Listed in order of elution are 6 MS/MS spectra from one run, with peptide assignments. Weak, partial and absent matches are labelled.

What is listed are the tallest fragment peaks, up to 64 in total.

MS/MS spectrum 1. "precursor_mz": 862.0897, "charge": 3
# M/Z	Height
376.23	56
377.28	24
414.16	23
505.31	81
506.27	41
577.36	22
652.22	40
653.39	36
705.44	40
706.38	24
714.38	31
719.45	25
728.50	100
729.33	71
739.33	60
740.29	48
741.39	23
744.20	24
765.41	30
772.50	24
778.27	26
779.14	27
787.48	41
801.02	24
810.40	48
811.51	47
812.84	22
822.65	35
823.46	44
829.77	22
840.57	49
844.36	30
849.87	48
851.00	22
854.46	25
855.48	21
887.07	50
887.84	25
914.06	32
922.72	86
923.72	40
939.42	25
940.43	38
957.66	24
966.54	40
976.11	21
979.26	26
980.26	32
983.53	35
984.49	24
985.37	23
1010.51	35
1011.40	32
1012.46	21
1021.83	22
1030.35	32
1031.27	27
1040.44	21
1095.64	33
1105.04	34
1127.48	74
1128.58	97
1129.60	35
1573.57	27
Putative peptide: [TMT6plex]-LAYGGYEGSPQGYAEASM[Oxidation]EK[TMT6plex] selected as M+2 - 0.90; alternatively [TMT6plex]-LAYGGYEGSPQ[Deamidated]GYAEASM[Oxidation]EK[TMT6plex] selected as M+1 - 0.05
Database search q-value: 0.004 | Precursor neutral mass: 2583.247 Da (M+2 peak)
Assignments (best match): 376.23 y1 | 505.31 y2 | 652.22 y3 | 739.33 y4 | 810.40 y5 | 939.42 y6 | 1010.51 y7 | 728.50 y11++ | 414.16 b2 | 577.36 b3 | 854.46 b6 | 983.53 b7 | 1040.44 b8 | 1127.48 b9 | 705.44 b12++ | 822.65 b14++ | 887.07 b15++ | 922.72 b16++ | 719.45 y11-H2O++ | 984.49 b7 iso1

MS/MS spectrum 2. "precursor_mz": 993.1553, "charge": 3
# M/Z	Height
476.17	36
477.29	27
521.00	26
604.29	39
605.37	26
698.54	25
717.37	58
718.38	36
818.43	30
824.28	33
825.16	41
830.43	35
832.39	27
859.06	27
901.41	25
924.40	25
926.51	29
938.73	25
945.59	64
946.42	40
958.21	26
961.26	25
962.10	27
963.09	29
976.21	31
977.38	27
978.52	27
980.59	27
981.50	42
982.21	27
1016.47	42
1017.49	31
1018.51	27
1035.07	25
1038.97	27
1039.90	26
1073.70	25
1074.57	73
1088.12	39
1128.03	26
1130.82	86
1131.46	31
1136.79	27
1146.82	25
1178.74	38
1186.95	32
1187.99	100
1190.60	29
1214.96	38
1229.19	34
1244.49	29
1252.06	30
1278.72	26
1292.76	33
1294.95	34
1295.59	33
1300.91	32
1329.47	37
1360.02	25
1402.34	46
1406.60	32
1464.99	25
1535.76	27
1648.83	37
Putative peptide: [TMT6plex]-LQM[Oxidation]EAGLC[Carbamidomethyl]EEQ[Deamidated]LNQADALLQSDVR - 0.75; alternatively [TMT6plex]-LQ[Deamidated]M[Oxidation]EAGLC[Carbamidomethyl]EEQLNQADALLQSDVR - 0.05; alternatively none of these - 0.20
Precursor neutral mass: 2976.444 Da
Assignments (best match): 476.17 y4 | 604.29 y5 | 717.37 y6 | 830.43 y7 | 901.41 y8 | 1016.47 y9 | 818.43 b5 | 1406.60 b10 | 1535.76 b11 | 1648.83 b12 | 825.16 b12++ | 981.50 b15++ | 1038.97 b16++ | 1074.57 b17++ | 1130.82 b18++ | 1187.99 b19++ | 1252.06 b20++ | 1294.95 b21++ | 1402.34 b23++ | 1178.74 b19-H2O++ | 718.38 y6 iso1 | 1017.49 y9 iso1

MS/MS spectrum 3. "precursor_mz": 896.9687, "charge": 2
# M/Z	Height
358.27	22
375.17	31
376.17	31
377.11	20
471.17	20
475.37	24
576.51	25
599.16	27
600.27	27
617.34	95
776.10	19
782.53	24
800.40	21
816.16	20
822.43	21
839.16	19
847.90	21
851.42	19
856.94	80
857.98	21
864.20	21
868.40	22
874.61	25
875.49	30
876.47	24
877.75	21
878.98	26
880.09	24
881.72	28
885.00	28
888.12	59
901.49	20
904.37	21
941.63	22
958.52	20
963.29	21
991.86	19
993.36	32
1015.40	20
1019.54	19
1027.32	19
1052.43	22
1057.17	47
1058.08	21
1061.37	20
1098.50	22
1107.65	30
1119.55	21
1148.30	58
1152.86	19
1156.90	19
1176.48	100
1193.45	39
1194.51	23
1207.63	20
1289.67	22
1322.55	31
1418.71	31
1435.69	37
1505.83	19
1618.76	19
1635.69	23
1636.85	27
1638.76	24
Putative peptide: [TMT6plex]-QLQ[Deamidated]SLTC[Carbamidomethyl]DLESLR - 0.90
Precursor mass error: -0.6 ppm | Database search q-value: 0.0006 | Precursor neutral mass: 1791.923 Da
Assignments: 375.17 y3 | 617.34 y5 | 993.36 y8 | 1193.45 y10 | 1322.55 y11 | 1435.69 y12 | 471.17 b2 | 600.27 b3 | 800.40 b5 | 901.49 b6 | 1061.37 b7 | 1176.48 b8 | 1289.67 b9 | 1418.71 b10 | 1618.76 b12 | 888.12 prec-H2O++ | 1194.51 y10 iso1

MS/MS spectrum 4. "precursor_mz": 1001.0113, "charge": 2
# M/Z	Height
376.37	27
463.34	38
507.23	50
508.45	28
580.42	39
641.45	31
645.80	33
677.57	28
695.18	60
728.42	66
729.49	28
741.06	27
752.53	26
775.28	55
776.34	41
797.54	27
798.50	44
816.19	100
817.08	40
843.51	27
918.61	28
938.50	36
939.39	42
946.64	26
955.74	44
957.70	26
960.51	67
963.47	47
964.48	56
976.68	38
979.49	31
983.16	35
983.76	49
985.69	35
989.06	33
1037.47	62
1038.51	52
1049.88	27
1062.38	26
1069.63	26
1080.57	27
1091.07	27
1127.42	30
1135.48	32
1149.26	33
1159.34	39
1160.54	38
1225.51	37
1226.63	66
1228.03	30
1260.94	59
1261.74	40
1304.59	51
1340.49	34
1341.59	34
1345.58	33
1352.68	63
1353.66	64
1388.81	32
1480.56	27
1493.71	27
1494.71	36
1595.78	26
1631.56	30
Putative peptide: [TMT6plex]-DESVDYVPMLDMK[TMT6plex] selected as M+1 - 0.90
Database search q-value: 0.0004 | Precursor neutral mass: 2000.008 Da (M+1 peak)
Assignments: 376.37 y1 | 507.23 y2 | 963.47 y6 | 1062.38 y7 | 1225.51 y8 | 1340.49 y9 | 775.28 b5 | 938.50 b6 | 1037.47 b7 | 1493.71 b11 | 1038.51 b7 iso1 | 1341.59 y9 iso1

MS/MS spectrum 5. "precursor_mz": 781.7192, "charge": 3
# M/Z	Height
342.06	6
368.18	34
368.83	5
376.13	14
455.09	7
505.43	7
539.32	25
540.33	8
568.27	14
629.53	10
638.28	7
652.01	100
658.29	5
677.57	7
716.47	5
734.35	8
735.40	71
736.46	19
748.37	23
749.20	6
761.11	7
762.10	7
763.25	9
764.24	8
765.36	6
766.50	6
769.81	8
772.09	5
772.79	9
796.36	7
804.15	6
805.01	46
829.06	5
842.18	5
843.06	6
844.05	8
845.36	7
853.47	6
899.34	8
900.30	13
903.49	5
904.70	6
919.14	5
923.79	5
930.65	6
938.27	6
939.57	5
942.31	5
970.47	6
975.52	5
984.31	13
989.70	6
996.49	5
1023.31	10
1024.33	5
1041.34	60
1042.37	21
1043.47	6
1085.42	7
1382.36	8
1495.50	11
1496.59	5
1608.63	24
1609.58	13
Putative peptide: WDGEGSM[Oxidation]YVPEDLLPVYK[TMT6plex] - 0.99
Precursor mass error: +0.6 ppm | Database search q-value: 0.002 | Precursor neutral mass: 2342.136 Da
Assignments: 376.13 y1 | 539.32 y2 | 638.28 y3 | 735.40 y4 | 368.18 y4++ | 652.01 y9++ | 900.30 y13++ | 942.31 b8 | 1041.34 b9 | 1382.36 b12 | 1495.50 b13 | 748.37 b13++ | 1608.63 b14 | 805.01 b14++ | 853.47 b15++ | 761.11 b7-H2O | 1023.31 b9-H2O | 975.52 b17-H2O++ | 540.33 y2 iso1 | 736.46 y4 iso1 | 1024.33 b9-H2O iso1 | 1042.37 b9 iso1 | 1496.59 b13 iso1 | 1609.58 b14 iso1

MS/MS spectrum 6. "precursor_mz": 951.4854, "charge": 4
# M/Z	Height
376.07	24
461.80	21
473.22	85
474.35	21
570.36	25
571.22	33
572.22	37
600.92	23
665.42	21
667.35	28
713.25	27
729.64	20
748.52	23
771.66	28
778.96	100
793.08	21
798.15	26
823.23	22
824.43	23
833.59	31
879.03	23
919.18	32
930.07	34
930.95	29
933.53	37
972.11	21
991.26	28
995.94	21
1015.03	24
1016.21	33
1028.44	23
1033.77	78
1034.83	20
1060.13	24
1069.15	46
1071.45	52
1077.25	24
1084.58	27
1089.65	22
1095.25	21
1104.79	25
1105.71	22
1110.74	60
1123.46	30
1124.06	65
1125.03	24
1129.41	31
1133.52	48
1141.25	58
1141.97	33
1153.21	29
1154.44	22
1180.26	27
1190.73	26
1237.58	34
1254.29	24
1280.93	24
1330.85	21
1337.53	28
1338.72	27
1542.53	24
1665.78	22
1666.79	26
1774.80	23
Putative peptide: [TMT6plex]-GEAVDEGEIAENLP[Oxidation]EQEILIQSVC[Carbamidomethyl]ETMVPK[TMT6plex] selected as M+1 - 0.60; alternatively [TMT6plex]-GEAVDEGEIAENLPEQEILIQSVC[Carbamidomethyl]ETM[Oxidation]VPK[TMT6plex] selected as M+1 - 0.25
Precursor neutral mass: 3801.912 Da (M+1 peak)
Assignments (best match): 376.07 y1 | 473.22 y2 | 572.22 y3 | 933.53 y6 | 1124.06 y17++ | 1180.26 y18++ | 1237.58 y19++ | 1337.53 y21++ | 1016.21 b8 | 1129.41 b9 | 600.92 b10++ | 665.42 b11++ | 778.96 b13++ | 1028.44 b17++ | 1141.25 b19++ | 474.35 y2 iso1

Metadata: Taxonomy: Homo sapiens. Digestion was done with trypsin. Acquired on Orbitrap Fusion with CID. Fragment m/z values are accurate only to about 0.5.